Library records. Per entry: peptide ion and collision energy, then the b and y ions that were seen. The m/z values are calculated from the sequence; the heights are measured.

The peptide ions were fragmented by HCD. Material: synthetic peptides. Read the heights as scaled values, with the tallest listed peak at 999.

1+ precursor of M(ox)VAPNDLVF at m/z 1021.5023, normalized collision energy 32
(318.1482 999) "b3"
(704.3614 628) "y6"
(247.1111 583) "b2"
(757.3549 316) "b7"
(775.3985 192) "y7"
(644.2708 146) "b6"
(856.4233 99) "b8"
(493.2657 69) "y4"
(529.2439 53) "b5"
(415.2010 31) "b4"
(265.1547 31) "y2"

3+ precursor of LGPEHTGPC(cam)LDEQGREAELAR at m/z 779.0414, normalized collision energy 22
(901.4285 999) "y16 2+"
(850.9047 988) "y15 2+"
(579.7968 617) "y10 2+"
(635.3148 465) "b6"
(534.2671 451) "b5"
(969.9579 404) "y17 2+"
(822.3939 308) "y14 2+"
(397.2082 225) "b4"
(515.2755 184) "y9 2+"
(1177.5306 176) "b11"
(988.9420 166) "b18 2+"
(359.2401 140) "y3"
(692.3362 129) "b7"
(1034.4792 98) "y18 2+"
(175.1190 89) "y1"
(1081.0026 72) "b20 2+"

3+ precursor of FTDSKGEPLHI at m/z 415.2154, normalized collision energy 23
(548.7853 999) "y10 2+"
(498.2614 659) "y9 2+"
(440.7480 232) "y8 2+"
(269.1608 223) "y2"
(665.3617 149) "y6"
(249.1234 126) "b2"
(132.1019 110) "y1"
(479.2976 105) "y4"
(397.2320 55) "y7 2+"
(240.1525 41) "y4 2+"
(556.7722 30) "b10 2+"
(975.4782 24) "b9"
(364.1503 17) "b3"

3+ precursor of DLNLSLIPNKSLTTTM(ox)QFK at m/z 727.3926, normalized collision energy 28
(343.1612 999) "b3"
(706.3661 778) "y12 2+"
(229.1183 420) "b2"
(862.9662 284) "y15 2+"
(762.9081 243) "y13 2+"
(872.4182 216) "y7"
(147.1128 194) "y1"
(456.2453 194) "b4"
(771.3705 161) "y6"
(1411.7250 129) "y12"
(985.5023 120) "y8"
(294.1812 105) "y2"
(819.4502 105) "y14 2+"
(919.5082 100) "y16 2+"
(543.2773 86) "b5"
(1200.6293 76) "y10"
(1072.5343 66) "y9"

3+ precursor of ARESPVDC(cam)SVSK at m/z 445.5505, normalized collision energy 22
(695.3029 999) "y6"
(271.1401 671) "b5 2+"
(444.2201 427) "b4"
(580.2759 230) "y5"
(446.2157 159) "y8 2+"
(320.6743 142) "b6 2+"
(640.3413 131) "b6"
(348.1551 116) "y6 2+"
(378.1878 100) "b7 2+"
(420.2453 89) "y4"
(794.3713 66) "y7"
(234.1448 65) "y2"
(755.3682 52) "b7"
(290.6416 34) "y5 2+"
(333.2133 30) "y3"
(541.2729 25) "b5"
(147.1128 24) "y1"
(222.6137 22) "b4 2+"
(458.2031 7) "b8 2+"
(501.7191 7) "b9 2+"
(594.7693 5) "b11 2+"

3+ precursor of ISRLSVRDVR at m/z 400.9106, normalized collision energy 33
(274.1874 999) "y2"
(464.2722 719) "b8 2+"
(175.1190 532) "y1"
(422.7536 200) "y7 2+"
(389.2143 196) "y3"
(201.1234 166) "b2"
(557.3406 131) "b5"
(406.7587 120) "b7 2+"
(544.3202 96) "y9 2+"
(357.2245 90) "b3"
(513.8063 75) "b9 2+"
(366.2116 49) "y6 2+"
(545.3154 48) "y4"
(656.4090 45) "b6"
(322.6956 27) "y5 2+"
(273.1613 20) "y4 2+"
(195.1108 15) "y3 2+"
(500.8042 14) "y8 2+"
(470.3085 12) "b4"

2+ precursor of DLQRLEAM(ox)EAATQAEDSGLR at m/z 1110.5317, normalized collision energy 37
(432.2565 999) "y4"
(175.1190 305) "y1"
(1118.5437 162) "y11"
(513.2780 145) "b4"
(755.4046 139) "b6"
(547.2834 138) "y5"
(1047.5065 92) "y10"
(1247.5862 83) "y12"
(875.4218 80) "y8"
(976.4694 75) "y9"
(357.1768 66) "b3"
(345.2245 54) "y3"
(747.3632 42) "y7"
(229.1183 41) "b2"
(826.4418 38) "b7"
(676.3260 37) "y6"
(1707.7854 34) "y16"
(673.3245 27) "b12 2+"
(1102.5198 27) "b9"
(288.2030 26) "y2"

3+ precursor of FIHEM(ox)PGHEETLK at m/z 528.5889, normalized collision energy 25
(529.2527 999) "y9 2+"
(662.3035 439) "y11 2+"
(593.7740 69) "y10 2+"
(261.1598 49) "b2"
(398.2187 48) "b3"
(147.1128 36) "y1"
(719.3270 29) "b12 2+"
(619.3297 28) "y5"
(910.4629 27) "y8"
(455.7351 21) "y8 2+"
(483.2185 20) "b8 2+"
(756.3887 19) "y6"
(674.2966 16) "b5"
(612.2611 15) "b10 2+"
(718.8456 14) "y12 2+"
(527.2612 12) "b4"
(378.6980 11) "y6 2+"
(490.2871 10) "y4"
(547.7398 10) "b9 2+"
(1057.4983 8) "y9"
(828.3709 7) "b7"
(414.6891 7) "b7 2+"
(361.2445 7) "y3"
(260.1969 3) "y2"
(337.6520 3) "b5 2+"
(813.4101 3) "y7"
(386.1783 2) "b6 2+"